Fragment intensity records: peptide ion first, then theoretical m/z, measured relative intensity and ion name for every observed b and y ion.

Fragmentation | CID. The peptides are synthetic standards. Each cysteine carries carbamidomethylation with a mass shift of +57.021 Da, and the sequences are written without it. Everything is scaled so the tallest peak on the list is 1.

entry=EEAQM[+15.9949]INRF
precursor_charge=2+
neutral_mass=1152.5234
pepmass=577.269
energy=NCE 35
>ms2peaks
(166.086, 0.03) y1
(259.092, 0.07) b2
(322.187, 0.49) y2
(330.130, 0.06) b3
(348.679, 0.02) y5(2+)
(412.708, 0.19) y6(2+)
(436.230, 1.00) y3
(448.226, 0.36) y7(2+)
(458.188, 0.04) b4
(494.729, 0.46) b8(2+)
(512.748, 0.02) y8(2+)
(549.314, 0.55) y4
(605.224, 0.05) b5
(696.350, 0.48) y5
(718.308, 0.09) b6
(824.408, 0.09) y6
(832.351, 0.06) b7
(895.445, 0.18) y7

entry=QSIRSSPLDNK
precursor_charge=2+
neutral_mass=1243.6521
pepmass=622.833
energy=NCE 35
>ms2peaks
(261.156, 0.48) y2
(376.183, 0.08) y3
(485.283, 0.04) b4
(492.759, 0.04) b9(2+)
(515.288, 0.04) y9(2+)
(549.781, 0.12) b10(2+)
(558.804, 0.08) y10(2+)
(572.315, 0.04) b5
(586.320, 0.16) y5
(659.347, 0.16) b6
(869.484, 0.20) b8
(984.511, 1.00) b9
(1098.554, 0.12) b10

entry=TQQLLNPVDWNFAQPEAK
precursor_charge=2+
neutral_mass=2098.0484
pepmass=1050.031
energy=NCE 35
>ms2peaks
(347.193, 0.03) y3
(358.172, 0.07) b3
(444.245, 0.83) y4
(471.256, 0.14) b4
(572.304, 0.12) y5
(584.340, 0.14) b5
(643.341, 0.15) y6
(698.383, 0.24) b6
(701.344, 0.02) y12(2+)
(758.365, 0.04) y13(2+)
(790.409, 0.16) y7
(795.436, 0.02) b7
(814.907, 0.07) y14(2+)
(871.449, 0.04) y15(2+)
(894.504, 0.08) b8
(904.452, 0.24) y8
(935.478, 0.20) y16(2+)
(999.508, 0.05) y17(2+)
(1009.531, 0.25) b9
(1090.532, 0.26) y9
(1195.611, 0.13) b10
(1205.559, 0.20) y10
(1304.627, 0.03) y11
(1309.654, 0.06) b11
(1401.680, 1.00) y12
(1456.722, 0.08) b12
(1515.723, 0.55) y13
(1527.759, 0.12) b13
(1628.807, 0.08) y14
(1655.818, 0.58) b14
(1741.891, 0.04) y15
(1869.949, 0.02) y16
(1881.913, 0.03) b16
(1952.950, 0.01) b17

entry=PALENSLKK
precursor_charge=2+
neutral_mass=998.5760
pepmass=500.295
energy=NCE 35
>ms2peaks
(147.113, 0.06) y1
(169.097, 0.27) b2
(275.208, 0.08) y2
(282.181, 0.12) b3
(388.292, 0.02) y3
(411.224, 0.18) b4
(416.250, 0.23) y7(2+)
(427.243, 0.01) b8(2+)
(451.769, 0.32) y8(2+)
(475.324, 0.07) y4
(525.267, 0.06) b5
(589.367, 0.32) y5
(612.299, 0.03) b6
(718.409, 0.41) y6
(725.383, 0.16) b7
(831.493, 1.00) y7
(853.478, 0.39) b8
(902.531, 0.30) y8

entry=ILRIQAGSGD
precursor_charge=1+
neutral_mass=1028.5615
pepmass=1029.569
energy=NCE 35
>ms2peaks
(383.277, 0.19) b3
(496.361, 0.07) b4
(534.215, 0.07) y6
(624.419, 0.23) b5
(647.299, 0.04) y7
(695.456, 0.13) b6
(752.478, 0.13) b7
(803.401, 0.22) y8
(839.510, 0.13) b8
(896.531, 1.00) b9
(916.485, 0.15) y9

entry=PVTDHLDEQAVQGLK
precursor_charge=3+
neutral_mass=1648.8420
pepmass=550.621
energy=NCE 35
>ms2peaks
(197.128, 0.07) b2
(260.197, 0.02) y2
(272.676, 0.02) y5(2+)
(275.635, 0.04) b5(2+)
(298.176, 0.02) b3
(308.195, 0.02) y6(2+)
(317.218, 0.10) y3
(332.177, 0.06) b6(2+)
(372.224, 0.04) y7(2+)
(389.690, 0.18) b7(2+)
(413.203, 0.05) b4
(436.745, 0.03) y8(2+)
(445.277, 0.16) y4
(454.211, 0.18) b8(2+)
(494.259, 0.10) y9(2+)
(518.241, 0.32) b9(2+)
(544.345, 0.26) y5
(553.759, 0.02) b10(2+)
(603.293, 0.05) b11(2+)
(615.382, 0.29) y6
(619.330, 0.11) y11(2+)
(663.346, 0.06) b6
(667.323, 0.07) b12(2+)
(676.844, 0.07) y12(2+)
(695.833, 0.08) b13(2+)
(727.368, 1.00) y13(2+)
(743.441, 0.13) y7
(752.376, 0.09) b14(2+)
(776.902, 0.30) y14(2+)
(778.373, 0.14) b7
(872.484, 0.12) y8
(907.416, 0.04) b8
(987.511, 0.14) y9
(1035.474, 0.01) b9
(1100.595, 0.02) y10
(1106.511, 0.02) b10

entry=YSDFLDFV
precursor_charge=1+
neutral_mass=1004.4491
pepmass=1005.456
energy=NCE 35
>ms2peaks
(493.266, 0.01) y4
(513.198, 0.03) b4
(626.282, 0.16) b5
(640.334, 0.02) y5
(741.309, 0.34) b6
(755.361, 0.02) y6
(842.393, 0.04) y7
(888.377, 1.00) b7

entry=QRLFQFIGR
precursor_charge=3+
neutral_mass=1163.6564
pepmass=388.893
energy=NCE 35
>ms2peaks
(173.116, 0.04) y3(2+)
(175.119, 0.01) y1
(232.140, 0.39) y2
(246.650, 0.14) y4(2+)
(273.163, 0.09) b4(2+)
(285.167, 0.02) b2
(310.679, 0.06) y5(2+)
(337.193, 0.74) b5(2+)
(345.224, 0.56) y3
(398.251, 0.04) b3
(410.727, 0.27) b6(2+)
(440.756, 0.01) y7(2+)
(467.269, 0.07) b7(2+)
(492.293, 1.00) y4
(518.806, 0.02) y8(2+)
(545.319, 0.18) b4
(620.352, 0.07) y5
(673.378, 0.10) b5
(820.446, 0.04) b6

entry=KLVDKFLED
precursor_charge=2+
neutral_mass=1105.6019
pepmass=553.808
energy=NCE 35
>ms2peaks
(242.186, 0.14) b2
(263.087, 0.09) y2
(326.171, 0.02) y5(2+)
(341.255, 0.20) b3
(366.226, 0.02) b6(2+)
(376.171, 0.08) y3
(383.685, 0.03) y6(2+)
(422.768, 0.06) b7(2+)
(433.219, 0.02) y7(2+)
(456.282, 0.50) b4
(487.289, 0.61) b8(2+)
(489.761, 0.07) y8(2+)
(523.240, 0.10) y4
(584.377, 0.16) b5
(651.335, 0.32) y5
(731.445, 0.12) b6
(766.362, 0.45) y6
(844.529, 0.53) b7
(865.430, 1.00) y7
(973.572, 0.03) b8
(978.514, 0.97) y8

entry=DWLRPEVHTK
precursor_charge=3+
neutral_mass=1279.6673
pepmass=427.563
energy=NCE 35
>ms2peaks
(242.648, 0.02) y4(2+)
(286.153, 0.02) b4(2+)
(302.114, 0.13) b2
(355.695, 0.02) y6(2+)
(433.746, 0.03) y7(2+)
(490.288, 1.00) y8(2+)
(571.299, 0.01) b4
(710.383, 0.02) y6

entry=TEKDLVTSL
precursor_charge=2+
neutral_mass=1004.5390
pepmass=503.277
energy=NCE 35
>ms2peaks
(219.134, 0.43) y2
(231.098, 0.14) b2
(320.182, 0.51) y3
(343.690, 0.01) b6(2+)
(359.193, 0.03) b3
(388.232, 0.09) y7(2+)
(394.213, 0.16) b7(2+)
(419.250, 0.30) y4
(437.729, 0.50) b8(2+)
(452.753, 0.03) y8(2+)
(474.219, 0.07) b4
(532.334, 0.01) y5
(587.304, 0.23) b5
(647.361, 0.03) y6
(686.372, 1.00) b6
(775.456, 0.42) y7
(787.420, 0.76) b7
(874.452, 0.22) b8

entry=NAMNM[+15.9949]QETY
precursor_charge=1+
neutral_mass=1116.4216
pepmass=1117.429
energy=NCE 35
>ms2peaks
(431.171, 0.05) b4
(540.230, 0.08) y4
(578.206, 0.34) b5
(687.265, 0.31) y5
(706.265, 0.30) b6
(801.308, 0.93) y6
(835.307, 0.98) b7
(932.349, 0.43) y7
(936.355, 1.00) b8
(1003.386, 0.23) y8